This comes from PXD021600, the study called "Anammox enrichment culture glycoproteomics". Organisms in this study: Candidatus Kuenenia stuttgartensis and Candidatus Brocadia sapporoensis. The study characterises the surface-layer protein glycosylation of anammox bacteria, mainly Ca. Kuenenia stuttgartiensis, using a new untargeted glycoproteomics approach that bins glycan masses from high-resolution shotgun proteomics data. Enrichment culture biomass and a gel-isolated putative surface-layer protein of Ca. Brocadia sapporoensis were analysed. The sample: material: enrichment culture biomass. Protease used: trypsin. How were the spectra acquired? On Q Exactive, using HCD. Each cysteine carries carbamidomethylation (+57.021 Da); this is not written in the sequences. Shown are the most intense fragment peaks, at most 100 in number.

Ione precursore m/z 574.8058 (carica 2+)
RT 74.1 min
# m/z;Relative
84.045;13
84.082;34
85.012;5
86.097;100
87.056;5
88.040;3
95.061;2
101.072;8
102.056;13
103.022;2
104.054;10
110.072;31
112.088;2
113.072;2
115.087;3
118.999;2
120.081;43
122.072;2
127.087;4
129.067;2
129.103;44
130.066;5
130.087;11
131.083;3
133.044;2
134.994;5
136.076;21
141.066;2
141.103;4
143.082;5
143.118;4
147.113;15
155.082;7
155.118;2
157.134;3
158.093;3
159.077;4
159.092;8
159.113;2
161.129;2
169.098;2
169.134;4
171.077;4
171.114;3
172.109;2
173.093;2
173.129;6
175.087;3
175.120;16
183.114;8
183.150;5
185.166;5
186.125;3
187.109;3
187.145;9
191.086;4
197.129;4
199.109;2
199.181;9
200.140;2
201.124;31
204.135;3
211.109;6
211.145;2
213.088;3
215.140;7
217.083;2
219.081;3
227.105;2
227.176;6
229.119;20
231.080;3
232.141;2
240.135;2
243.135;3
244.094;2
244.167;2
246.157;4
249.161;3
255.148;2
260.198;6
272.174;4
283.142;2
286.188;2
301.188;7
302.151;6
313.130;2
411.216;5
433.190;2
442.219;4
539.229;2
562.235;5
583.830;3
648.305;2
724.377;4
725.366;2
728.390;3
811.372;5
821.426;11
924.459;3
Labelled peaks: 84.05 -> imm E-H2O | 84.08 -> imm K-NH3 | 86.10 -> imm L/I | 102.06 -> a1+ | 104.05 -> imm M | 120.08 -> imm F | 129.10 -> y1-H2O+ | 130.09 -> y1-NH3+ | 147.11 -> y1+ | 201.12 -> a2+ | 211.11 -> b2-H2O+ | 229.12 -> b2+ | 260.20 -> y2+ | 302.15 -> int. PGF | 411.22 -> y7++ | 433.19 -> int. PGFM | 562.24 -> int. PGFME | 724.38 -> y6+ | 821.43 -> y7+
Best match: EVVPGFMELK - 98%
Precursor mass error: +2.0 ppm; Matched intensity: 53%; Backbone bonds with an ion: 5 of 9; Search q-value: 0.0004; Source protein: DNA polymerase III subunit gamma/tau (dnaX, Q1Q394); Location: 496-505; Order taken from the database: E1-V2, G5-E8